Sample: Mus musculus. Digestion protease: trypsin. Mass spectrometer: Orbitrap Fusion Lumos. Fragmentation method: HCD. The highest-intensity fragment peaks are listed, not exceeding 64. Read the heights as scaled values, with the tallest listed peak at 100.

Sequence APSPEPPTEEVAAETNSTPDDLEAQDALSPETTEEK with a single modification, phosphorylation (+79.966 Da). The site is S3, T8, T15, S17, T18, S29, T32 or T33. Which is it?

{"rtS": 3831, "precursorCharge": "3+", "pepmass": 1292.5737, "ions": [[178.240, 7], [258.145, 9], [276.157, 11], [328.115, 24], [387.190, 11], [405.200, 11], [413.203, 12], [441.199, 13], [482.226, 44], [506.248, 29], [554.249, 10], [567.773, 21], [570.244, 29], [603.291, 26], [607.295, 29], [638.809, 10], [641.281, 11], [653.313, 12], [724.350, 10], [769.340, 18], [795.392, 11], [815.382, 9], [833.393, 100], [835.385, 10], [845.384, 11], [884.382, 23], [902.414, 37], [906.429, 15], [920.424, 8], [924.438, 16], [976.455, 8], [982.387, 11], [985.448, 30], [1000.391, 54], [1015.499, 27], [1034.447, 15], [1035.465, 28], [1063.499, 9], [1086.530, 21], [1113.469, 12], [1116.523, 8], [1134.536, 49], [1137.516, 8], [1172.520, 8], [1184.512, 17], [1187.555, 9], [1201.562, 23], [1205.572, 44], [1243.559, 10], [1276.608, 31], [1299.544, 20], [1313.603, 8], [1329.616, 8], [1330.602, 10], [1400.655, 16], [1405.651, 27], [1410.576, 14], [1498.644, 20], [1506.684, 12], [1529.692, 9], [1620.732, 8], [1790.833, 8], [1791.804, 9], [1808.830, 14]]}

The answer is S29, corresponding to APSPEPPTEEVAAETNSTPDDLEAQDALS(+79.97)PETTEEK. Fits S29, not T32: y5 at 607.295 and y7 at 833.393. Ion evidence (y4 at 506.248, y5 at 607.295 and y7 at 833.393) fits S29, not T33. The fragment evidence, y8 at 1000.391, y11 at 1299.544 and y13 at 1498.644, agrees with S29 but not with T18.

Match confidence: 0.99
Annotation: {"258.145": "y2-H2O", "276.157": "y2", "328.115": "int(PDD)", "387.190": "y3-H2O", "405.200": "y3", "441.199": "int(PDDL)", "482.226": "b5", "506.248": "y4", "554.249": "int(PPTEE)", "570.244": "int(PDDLE)", "607.295": "y5", "641.281": "int(PDDLEA)", "653.313": "int(PPTEEV)", "815.382": "y7-H2O", "833.393": "y7", "902.414": "y8-H3PO4", "906.429": "b9", "982.387": "y8-H2O", "985.448": "y18-H3PO4++", "1000.391": "y8", "1015.499": "y9-H3PO4", "1034.447": "y18++", "1035.465": "b10", "1086.530": "y10-H3PO4", "1113.469": "y9", "1116.523": "b11-H2O", "1134.536": "b11", "1184.512": "y10", "1187.555": "b12-H2O", "1201.562": "y11-H3PO4", "1205.572": "b12", "1276.608": "b13", "1299.544": "y11", "1329.616": "y12-H3PO4", "1400.655": "y13-H3PO4", "1405.651": "b14", "1410.576": "y12-NH3", "1498.644": "y13", "1529.692": "y14-H3PO4", "1620.732": "b16", "1790.833": "b18-H2O", "1791.804": "b18-NH3", "1808.830": "b18"}